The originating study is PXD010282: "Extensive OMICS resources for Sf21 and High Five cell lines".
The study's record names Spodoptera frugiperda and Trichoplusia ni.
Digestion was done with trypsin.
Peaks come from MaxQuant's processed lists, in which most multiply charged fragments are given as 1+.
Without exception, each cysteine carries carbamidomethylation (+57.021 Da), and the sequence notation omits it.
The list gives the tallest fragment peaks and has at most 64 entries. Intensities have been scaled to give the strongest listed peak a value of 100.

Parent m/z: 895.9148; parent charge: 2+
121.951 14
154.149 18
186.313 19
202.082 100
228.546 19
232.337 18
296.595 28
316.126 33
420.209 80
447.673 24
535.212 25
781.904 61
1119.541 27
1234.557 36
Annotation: {"420.209": "y4", "1119.541": "y9", "1234.557": "y10", "202.082": "b2", "316.126": "b3"}
Possible identities: {"SNNLQDLYEFFSEGK": "strong"}
Formula: C80H115N19O28 | Precursor mass error: -0.5 ppm | Matched intensity: 55% | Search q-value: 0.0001 | Protein match: Pre-piRNA 3'-exonuclease trimmer-like isoform X1 (LOC113491723, A0A7E5V8N3) | Residues: 322-336 | Organism: Trichoplusia ni | Observed mass: 1789.815 Da | Order taken from the database: S1-N2, L4-Q5, L7-F11, S12-K15